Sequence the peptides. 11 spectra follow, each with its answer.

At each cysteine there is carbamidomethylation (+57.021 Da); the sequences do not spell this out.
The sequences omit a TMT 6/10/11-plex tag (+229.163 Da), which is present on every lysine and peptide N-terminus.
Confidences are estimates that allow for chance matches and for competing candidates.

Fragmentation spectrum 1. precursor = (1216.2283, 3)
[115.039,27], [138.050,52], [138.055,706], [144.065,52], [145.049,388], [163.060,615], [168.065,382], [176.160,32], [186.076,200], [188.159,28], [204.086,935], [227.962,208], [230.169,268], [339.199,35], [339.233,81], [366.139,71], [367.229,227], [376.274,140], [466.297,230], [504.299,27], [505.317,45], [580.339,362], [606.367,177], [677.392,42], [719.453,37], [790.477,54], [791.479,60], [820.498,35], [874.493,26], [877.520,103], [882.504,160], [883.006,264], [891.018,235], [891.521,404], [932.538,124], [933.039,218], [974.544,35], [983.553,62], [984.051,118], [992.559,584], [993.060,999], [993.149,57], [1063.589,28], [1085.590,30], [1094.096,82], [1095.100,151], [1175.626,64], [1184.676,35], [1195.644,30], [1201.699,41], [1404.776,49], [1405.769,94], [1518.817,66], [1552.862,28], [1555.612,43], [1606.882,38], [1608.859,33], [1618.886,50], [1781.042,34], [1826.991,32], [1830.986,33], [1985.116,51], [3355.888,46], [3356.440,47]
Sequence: HVNPIN[+1864.6342]GTITEK isolated at M+1
Conf.: good
PTMs: an N-glycan of composition HexNAc2Hex9 on N6 | Theoretical neutral mass: 3644.6590 Da | Backbone bonds with an ion: 11 of 11 | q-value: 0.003 | Precursor neutral mass: 3645.663 Da (M+1 peak) | Order taken from the database: none
Identified fragments: {"y1": 376.274, "y2": 505.317, "y3": 606.367, "y4": 719.453, "y5": 820.498, "y6": 877.520, "y9": 1201.699, "b1": 367.229, "b2": 466.297, "b3": 580.339, "b4": 677.392, "b4^2+": 339.199, "b5": 790.477, "b11": 1405.769, "y7-NH3": 974.544, "y9-NH3": 1184.676, "a1": 339.233, "HexNAc fragment": 138.055, "HexNAc fragment": 144.065, "HexNAc-2H2O": 168.065, "HexNAc-H2O": 186.076, "HexNAc": 204.086, "HexHexNAc": 366.139, "Y0^2+": 891.018, "Y1^2+": 992.559, "Y2^2+": 1094.096, "Y0": 1781.042, "cleaved tag": 230.169, "b5 iso1": 791.479, "Y0^2+ iso1": 891.521, "Y1^2+ iso1": 993.060}

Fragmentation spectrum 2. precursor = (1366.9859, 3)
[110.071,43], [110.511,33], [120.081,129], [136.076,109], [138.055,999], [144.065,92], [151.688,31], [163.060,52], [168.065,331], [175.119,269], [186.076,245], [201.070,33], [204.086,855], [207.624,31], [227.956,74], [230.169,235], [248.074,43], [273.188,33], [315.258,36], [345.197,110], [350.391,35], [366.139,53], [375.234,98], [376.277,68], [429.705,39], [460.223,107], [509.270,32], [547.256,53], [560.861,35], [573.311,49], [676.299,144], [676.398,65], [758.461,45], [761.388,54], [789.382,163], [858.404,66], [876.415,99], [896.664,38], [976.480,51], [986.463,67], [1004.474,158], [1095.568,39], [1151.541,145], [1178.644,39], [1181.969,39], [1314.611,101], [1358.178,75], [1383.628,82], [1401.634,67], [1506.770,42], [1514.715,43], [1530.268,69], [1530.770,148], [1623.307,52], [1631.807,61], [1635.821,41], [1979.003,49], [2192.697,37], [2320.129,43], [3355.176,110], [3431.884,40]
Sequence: DDSELSQFYSLLESNQIANSTLSLR carrying about 1038 Da of N-glycan of unsettled composition, taking the precursor as the M+1 isotope peak
Conf.: good
Precursor neutral mass: 4097.936 Da
Identified fragments: {"y1": 175.119, "y3": 375.234, "y6": 676.398, "y24^2+": 1358.178, "b1": 345.197, "b2": 460.223, "b3": 547.256, "b4": 676.299, "b5": 789.382, "b6": 876.415, "b7": 1004.474, "b8": 1151.541, "b9": 1314.611, "b10": 1401.634, "b11": 1514.715, "b6-H2O": 858.404, "b7-H2O": 986.463, "b10-H2O": 1383.628, "a5": 761.388, "a7": 976.480, "HexNAc fragment": 138.055, "HexNAc fragment": 144.065, "HexNAc-2H2O": 168.065, "HexNAc-H2O": 186.076, "HexNAc": 204.086, "HexHexNAc": 366.139, "Y0^2+": 1530.268, "Y1^2+": 1631.807, "immonium F": 120.081, "immonium Y": 136.076, "cleaved tag": 230.169, "Y0^2+ iso1": 1530.770}

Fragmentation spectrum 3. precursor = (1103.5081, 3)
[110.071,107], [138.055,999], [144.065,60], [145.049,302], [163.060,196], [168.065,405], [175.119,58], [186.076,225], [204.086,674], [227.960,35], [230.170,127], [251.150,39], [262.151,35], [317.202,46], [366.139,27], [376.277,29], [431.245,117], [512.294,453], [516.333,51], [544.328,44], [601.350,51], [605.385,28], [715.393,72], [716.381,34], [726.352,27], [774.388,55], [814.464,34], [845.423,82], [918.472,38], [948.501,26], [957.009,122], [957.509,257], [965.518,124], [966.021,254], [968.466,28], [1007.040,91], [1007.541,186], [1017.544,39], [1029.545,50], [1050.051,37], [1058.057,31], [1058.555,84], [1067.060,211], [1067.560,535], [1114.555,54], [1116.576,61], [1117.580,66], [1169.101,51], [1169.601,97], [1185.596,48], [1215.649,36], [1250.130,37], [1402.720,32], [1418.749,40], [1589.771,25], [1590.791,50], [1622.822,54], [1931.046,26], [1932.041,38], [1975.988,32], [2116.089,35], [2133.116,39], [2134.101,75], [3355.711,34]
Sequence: SNLGN[+1378.4757]VSALAFDHLSR
Conf.: good
PTMs: an N-glycan of composition HexNAc2Hex6 on N5 | Theoretical neutral mass: 3307.5028 Da | Error: -0.1 ppm | Backbone bonds with an ion: 12 of 15 | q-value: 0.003 | Precursor neutral mass: 3307.502 Da | Order taken from the database: A8-L9, F11-D12, H13-L14
Identified fragments: {"y1": 175.119, "y2": 262.151, "y4": 512.294, "y6": 774.388, "y7": 845.423, "y9": 1029.545, "y10": 1116.576, "y11": 1215.649, "b1": 317.202, "b2": 431.245, "b3": 544.328, "b4": 601.350, "b5": 715.393, "b6": 814.464, "b12": 1418.749, "a3": 516.333, "HexNAc fragment": 138.055, "HexNAc fragment": 144.065, "HexNAc-2H2O": 168.065, "HexNAc-H2O": 186.076, "HexNAc": 204.086, "HexHexNAc": 366.139, "Y0^2+": 965.518, "Y1^2+": 1067.060, "Y1": 2133.116, "internal HL": 251.150, "immonium H": 110.071, "cleaved tag": 230.170, "Y0^2+ iso1": 966.021, "y10 iso1": 1117.580}

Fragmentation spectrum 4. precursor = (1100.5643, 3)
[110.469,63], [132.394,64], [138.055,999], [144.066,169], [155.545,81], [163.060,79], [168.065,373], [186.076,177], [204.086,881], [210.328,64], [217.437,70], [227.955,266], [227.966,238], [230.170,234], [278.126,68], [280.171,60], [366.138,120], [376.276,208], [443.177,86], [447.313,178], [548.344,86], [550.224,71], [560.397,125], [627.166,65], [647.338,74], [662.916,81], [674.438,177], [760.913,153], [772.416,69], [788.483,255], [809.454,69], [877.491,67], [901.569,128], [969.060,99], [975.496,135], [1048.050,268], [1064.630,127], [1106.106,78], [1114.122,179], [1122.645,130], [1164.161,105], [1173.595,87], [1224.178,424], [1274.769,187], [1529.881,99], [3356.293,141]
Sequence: AANQTGPTPIYINNLAK with an N-glycan of about 1054 Da, composition not settled, taking the precursor as the M+1 isotope peak
Conf.: good
Precursor neutral mass: 3298.671 Da
Identified fragments: {"y1": 376.276, "y2": 447.313, "y3": 560.397, "y4": 674.438, "y5": 788.483, "y6": 901.569, "y7": 1064.630, "y9": 1274.769, "y12": 1529.881, "b6": 772.416, "HexNAc fragment": 138.055, "HexNAc fragment": 144.066, "HexNAc-2H2O": 168.065, "HexNAc-H2O": 186.076, "HexNAc": 204.086, "HexHexNAc": 366.138, "Y0^2+": 1122.645, "Y1^2+": 1224.178, "cleaved tag": 230.170}

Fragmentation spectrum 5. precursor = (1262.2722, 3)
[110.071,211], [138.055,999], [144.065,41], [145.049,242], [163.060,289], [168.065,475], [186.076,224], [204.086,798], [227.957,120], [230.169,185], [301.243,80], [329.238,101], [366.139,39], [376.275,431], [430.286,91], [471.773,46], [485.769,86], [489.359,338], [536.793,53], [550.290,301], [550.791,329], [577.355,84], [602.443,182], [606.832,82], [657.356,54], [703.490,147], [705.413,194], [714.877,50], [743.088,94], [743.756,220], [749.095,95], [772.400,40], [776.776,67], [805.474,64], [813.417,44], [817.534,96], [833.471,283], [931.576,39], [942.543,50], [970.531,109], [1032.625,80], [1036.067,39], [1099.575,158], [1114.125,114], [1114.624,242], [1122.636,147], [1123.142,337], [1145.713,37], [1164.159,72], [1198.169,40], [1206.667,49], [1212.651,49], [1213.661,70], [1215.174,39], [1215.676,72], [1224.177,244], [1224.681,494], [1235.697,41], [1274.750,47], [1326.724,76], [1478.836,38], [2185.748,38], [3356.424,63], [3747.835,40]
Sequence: VTFQQHEITN[+1540.5285]NTIIK
Conf.: good
PTMs: an N-glycan of composition HexNAc2Hex7 on N10 | Theoretical neutral mass: 3783.7965 Da | Error: -0.5 ppm | Backbone bonds with an ion: 14 of 14 | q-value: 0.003 | Protein: Lethal (1) G0289, isoform D (l(1)G0289, A0ACD4DAV1) | Protein's organism: Drosophila melanogaster | Precursor neutral mass: 3783.795 Da | Order taken from the database: none
Identified fragments: {"y1": 376.275, "y2": 489.359, "y3": 602.443, "y4": 703.490, "y5": 817.534, "y6": 931.576, "y7": 1032.625, "y8": 1145.713, "y9": 1274.750, "b1": 329.238, "b2": 430.286, "b3": 577.355, "b4": 705.413, "b5": 833.471, "b6": 970.531, "b6^2+": 485.769, "b7": 1099.575, "b7^2+": 550.290, "b8": 1212.651, "b8^2+": 606.832, "b9^2+": 657.356, "b12-NH3^2+": 813.417, "a1": 301.243, "a5": 805.474, "HexNAc fragment": 138.055, "HexNAc fragment": 144.065, "HexNAc-2H2O": 168.065, "HexNAc-H2O": 186.076, "HexNAc": 204.086, "HexHexNAc": 366.139, "Y0^2+": 1122.636, "Y1^2+": 1224.177, "immonium H": 110.071, "cleaved tag": 230.169, "b7^2+ iso1": 550.791, "Y0^2+ iso1": 1123.142, "b8 iso1": 1213.661, "Y1^2+ iso1": 1224.681}

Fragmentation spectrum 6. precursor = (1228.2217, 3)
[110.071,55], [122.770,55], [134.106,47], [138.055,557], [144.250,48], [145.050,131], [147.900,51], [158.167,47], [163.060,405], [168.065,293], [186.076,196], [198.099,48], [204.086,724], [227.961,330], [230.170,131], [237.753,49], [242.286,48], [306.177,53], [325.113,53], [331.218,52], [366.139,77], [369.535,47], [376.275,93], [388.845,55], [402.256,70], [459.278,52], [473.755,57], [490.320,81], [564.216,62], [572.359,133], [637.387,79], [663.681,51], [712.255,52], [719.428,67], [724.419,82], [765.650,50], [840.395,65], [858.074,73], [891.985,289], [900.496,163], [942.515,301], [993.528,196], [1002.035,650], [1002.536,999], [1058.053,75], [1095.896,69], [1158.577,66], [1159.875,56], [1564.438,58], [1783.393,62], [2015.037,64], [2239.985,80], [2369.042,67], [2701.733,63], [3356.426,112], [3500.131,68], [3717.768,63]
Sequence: TAGLFGNWSFNK plus an N-glycan near 1882 Da; its composition is open, taking the precursor as the M+1 isotope peak
Conf.: good
Precursor neutral mass: 3681.643 Da
Identified fragments: {"y1": 376.275, "y2": 490.320, "y3": 637.387, "y4": 724.419, "b1": 331.218, "b2": 402.256, "b3": 459.278, "b4": 572.359, "b5": 719.428, "HexNAc fragment": 138.055, "HexNAc-2H2O": 168.065, "HexNAc-H2O": 186.076, "HexNAc": 204.086, "HexHexNAc": 366.139, "Y0^2+": 900.496, "Y1^2+": 1002.035, "cleaved tag": 230.170, "Y1^2+ iso1": 1002.536}

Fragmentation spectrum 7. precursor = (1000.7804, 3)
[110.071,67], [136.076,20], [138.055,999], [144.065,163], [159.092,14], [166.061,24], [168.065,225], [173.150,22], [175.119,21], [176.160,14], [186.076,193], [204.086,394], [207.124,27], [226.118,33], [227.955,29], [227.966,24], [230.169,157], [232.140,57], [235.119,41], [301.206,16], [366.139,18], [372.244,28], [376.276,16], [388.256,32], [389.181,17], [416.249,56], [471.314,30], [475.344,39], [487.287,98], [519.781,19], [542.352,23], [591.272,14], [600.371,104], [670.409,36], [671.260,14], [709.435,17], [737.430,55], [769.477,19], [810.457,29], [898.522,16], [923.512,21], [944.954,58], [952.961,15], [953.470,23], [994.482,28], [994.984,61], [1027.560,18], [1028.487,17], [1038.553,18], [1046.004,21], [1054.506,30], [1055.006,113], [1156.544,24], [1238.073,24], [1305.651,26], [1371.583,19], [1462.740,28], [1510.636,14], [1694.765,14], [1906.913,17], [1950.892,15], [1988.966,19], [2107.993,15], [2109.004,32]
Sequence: WALHWNYN[+1095.3966]ETEGR
Conf.: good
PTMs: an N-glycan of composition HexNAc3Hex3 on N8 | Theoretical neutral mass: 2999.3134 Da | Error: +2.0 ppm | Backbone bonds with an ion: 8 of 12 | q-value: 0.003 | Protein: Papilin (Ppn, Q868Z9) | Protein's organism: Drosophila melanogaster | Precursor neutral mass: 2999.319 Da | Order taken from the database: N6-N8, E9-E11
Identified fragments: {"y1": 175.119, "y2": 232.140, "y5": 591.272, "b1": 416.249, "b2": 487.287, "b3": 600.371, "b4": 737.430, "b5": 923.512, "a1": 388.256, "a4": 709.435, "HexNAc fragment": 138.055, "HexNAc fragment": 144.065, "HexNAc-2H2O": 168.065, "HexNAc-H2O": 186.076, "HexNAc": 204.086, "HexHexNAc": 366.139, "Y0^2+": 952.961, "Y1^2+": 1054.506, "Y1": 2107.993, "immonium H": 110.071, "immonium Y": 136.076, "immonium W": 159.092, "cleaved tag": 230.169, "Y0^2+ iso1": 953.470, "Y1 iso1": 2109.004}

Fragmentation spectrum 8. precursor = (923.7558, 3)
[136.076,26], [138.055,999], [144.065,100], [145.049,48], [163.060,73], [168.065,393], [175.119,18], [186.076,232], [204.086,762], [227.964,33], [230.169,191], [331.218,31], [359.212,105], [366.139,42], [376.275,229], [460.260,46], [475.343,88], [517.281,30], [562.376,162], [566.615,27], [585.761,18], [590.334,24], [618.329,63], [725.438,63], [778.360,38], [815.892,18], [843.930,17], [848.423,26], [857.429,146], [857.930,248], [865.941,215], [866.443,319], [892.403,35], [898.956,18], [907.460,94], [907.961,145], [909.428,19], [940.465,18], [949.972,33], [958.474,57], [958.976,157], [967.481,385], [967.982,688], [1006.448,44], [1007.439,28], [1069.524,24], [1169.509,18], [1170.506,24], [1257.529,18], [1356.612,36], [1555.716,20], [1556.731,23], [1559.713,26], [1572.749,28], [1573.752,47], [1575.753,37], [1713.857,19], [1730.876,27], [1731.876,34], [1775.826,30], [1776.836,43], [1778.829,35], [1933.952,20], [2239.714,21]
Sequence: ETGTCNNYSVK, glycosylated (about 1038 Da of glycan, composition uncertain)
Conf.: good
Precursor neutral mass: 2768.246 Da
Identified fragments: {"y1": 376.275, "y2": 475.343, "y3": 562.376, "y4": 725.438, "b1": 359.212, "b2": 460.260, "b3": 517.281, "b4": 618.329, "b5": 778.360, "b6": 892.403, "b7": 1006.448, "b8": 1169.509, "a1": 331.218, "a4": 590.334, "HexNAc fragment": 138.055, "HexNAc fragment": 144.065, "HexNAc-2H2O": 168.065, "HexNAc-H2O": 186.076, "HexNAc": 204.086, "HexHexNAc": 366.139, "Y0^2+": 865.941, "Y1^2+": 967.481, "Y0": 1730.876, "Y1": 1933.952, "immonium Y": 136.076, "cleaved tag": 230.169, "Y0^2+ iso1": 866.443, "Y1^2+ iso1": 967.982, "b8 iso1": 1170.506, "Y0 iso1": 1731.876}

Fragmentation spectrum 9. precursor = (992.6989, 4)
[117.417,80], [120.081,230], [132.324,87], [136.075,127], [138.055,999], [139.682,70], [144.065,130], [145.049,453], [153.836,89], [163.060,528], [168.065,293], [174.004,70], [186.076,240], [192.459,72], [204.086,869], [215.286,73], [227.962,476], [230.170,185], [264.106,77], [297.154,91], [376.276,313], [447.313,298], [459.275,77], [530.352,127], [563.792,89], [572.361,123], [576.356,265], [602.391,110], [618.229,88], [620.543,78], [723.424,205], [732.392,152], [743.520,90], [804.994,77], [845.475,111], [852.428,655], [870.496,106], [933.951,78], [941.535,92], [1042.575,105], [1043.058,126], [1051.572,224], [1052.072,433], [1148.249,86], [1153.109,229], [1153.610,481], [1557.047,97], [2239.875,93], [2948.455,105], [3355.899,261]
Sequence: TQLCLN[+1864.6342]TTAFFEAK isolated at M+1
Conf.: good
PTMs: an N-glycan of composition HexNAc2Hex9 on N6 | Theoretical neutral mass: 3965.7625 Da | Backbone bonds with an ion: 11 of 13 | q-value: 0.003 | Precursor neutral mass: 3966.766 Da (M+1 peak) | Order taken from the database: T1-Q2, N6-T7
Identified fragments: {"y1": 376.276, "y2": 447.313, "y3": 576.356, "y4": 723.424, "y5": 870.496, "y6": 941.535, "y7": 1042.575, "b2": 459.275, "b3": 572.361, "b4": 732.392, "b5": 845.475, "HexNAc fragment": 138.055, "HexNAc fragment": 144.065, "HexNAc-2H2O": 168.065, "HexNAc-H2O": 186.076, "HexNAc": 204.086, "Y0^2+": 1051.572, "Y1^2+": 1153.109, "immonium F": 120.081, "cleaved tag": 230.170, "Y0^2+ iso1": 1052.072, "Y1^2+ iso1": 1153.610}

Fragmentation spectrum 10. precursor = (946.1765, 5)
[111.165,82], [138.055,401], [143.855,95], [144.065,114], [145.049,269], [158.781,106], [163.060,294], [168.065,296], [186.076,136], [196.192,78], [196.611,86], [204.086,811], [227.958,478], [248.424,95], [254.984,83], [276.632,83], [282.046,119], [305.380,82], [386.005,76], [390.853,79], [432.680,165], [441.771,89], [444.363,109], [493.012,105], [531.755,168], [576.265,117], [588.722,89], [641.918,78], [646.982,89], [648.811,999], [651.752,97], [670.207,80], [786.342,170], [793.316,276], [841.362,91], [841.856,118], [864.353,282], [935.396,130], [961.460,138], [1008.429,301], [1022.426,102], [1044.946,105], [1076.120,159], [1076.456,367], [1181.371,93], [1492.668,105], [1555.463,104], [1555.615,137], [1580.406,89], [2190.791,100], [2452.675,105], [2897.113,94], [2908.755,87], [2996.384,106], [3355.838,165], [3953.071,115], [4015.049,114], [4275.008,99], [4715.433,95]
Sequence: ACDCGAASN[+1702.5813]STQCDPHTGHCACK isolated at M+1
Conf.: good
PTMs: an N-glycan of composition HexNAc2Hex8 on N9 | Theoretical neutral mass: 4724.8427 Da | Backbone bonds with an ion: 9 of 22 | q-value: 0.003 | Precursor neutral mass: 4725.846 Da (M+1 peak) | Order taken from the database: A1-D3, C4-G5, N9-Q12, C13-D14, P15-H16, G18-K23
Identified fragments: {"y6": 961.460, "y7^2+": 531.755, "y9^2+": 648.811, "y11^2+": 786.342, "y16^2+": 1044.946, "b3": 576.265, "b5": 793.316, "b6": 864.353, "b7": 935.396, "b8": 1022.426, "y12-H2O^2+": 841.362, "y12-NH3^2+": 841.856, "HexNAc fragment": 138.055, "HexNAc fragment": 144.065, "HexNAc-2H2O": 168.065, "HexNAc-H2O": 186.076, "HexNAc": 204.086, "Y0^3+": 1008.429, "Y1^3+": 1076.120, "Y1^3+ iso1": 1076.456}

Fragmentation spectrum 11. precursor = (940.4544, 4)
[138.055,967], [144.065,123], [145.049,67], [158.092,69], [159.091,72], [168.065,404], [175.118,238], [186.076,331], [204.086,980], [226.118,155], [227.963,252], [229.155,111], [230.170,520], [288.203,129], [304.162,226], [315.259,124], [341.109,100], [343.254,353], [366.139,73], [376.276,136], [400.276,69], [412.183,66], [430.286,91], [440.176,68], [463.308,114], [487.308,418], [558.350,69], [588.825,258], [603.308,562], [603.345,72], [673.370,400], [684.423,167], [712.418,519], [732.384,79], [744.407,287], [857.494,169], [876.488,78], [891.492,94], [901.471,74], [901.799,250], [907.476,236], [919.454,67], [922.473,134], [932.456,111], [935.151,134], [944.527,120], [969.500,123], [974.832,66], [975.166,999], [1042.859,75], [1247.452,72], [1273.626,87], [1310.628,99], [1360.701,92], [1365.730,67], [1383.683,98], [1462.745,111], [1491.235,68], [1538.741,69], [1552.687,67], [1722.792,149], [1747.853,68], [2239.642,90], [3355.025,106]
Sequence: LSQDAISAAGNATDKTDGIEER, glycosylated (about 1038 Da of glycan, composition uncertain)
Conf.: good
Precursor neutral mass: 3757.788 Da
Identified fragments: {"y1": 175.118, "y2": 304.162, "y5": 603.308, "y8^2+": 588.825, "y11^2+": 732.384, "y16^2+": 932.456, "b1": 343.254, "b2": 430.286, "b3": 558.350, "b4": 673.370, "b5": 744.407, "b6": 857.494, "b7": 944.527, "y1-NH3": 158.092, "a1": 315.259, "HexNAc fragment": 138.055, "HexNAc fragment": 144.065, "HexNAc-2H2O": 168.065, "HexNAc-H2O": 186.076, "HexNAc": 204.086, "HexHexNAc": 366.139, "Y0^3+": 907.476, "Y1^3+": 975.166, "Y2^3+": 1042.859, "Y0^2+": 1360.701, "cleaved tag": 230.170}

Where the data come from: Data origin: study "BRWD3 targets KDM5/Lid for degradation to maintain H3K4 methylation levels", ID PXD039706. This one is from Drosophila melanogaster. Recorded for this sample: material: embryos; time: 18-24 h after egg laying; extract: anti-HA immunoprecipitation; mixed conditions: BRWD3-HA IP and Oregon-R control IP, 3 replicates each. The protein sample was treated with trypsin for digestion. Instrument: Orbitrap Fusion; fragmentation: HCD.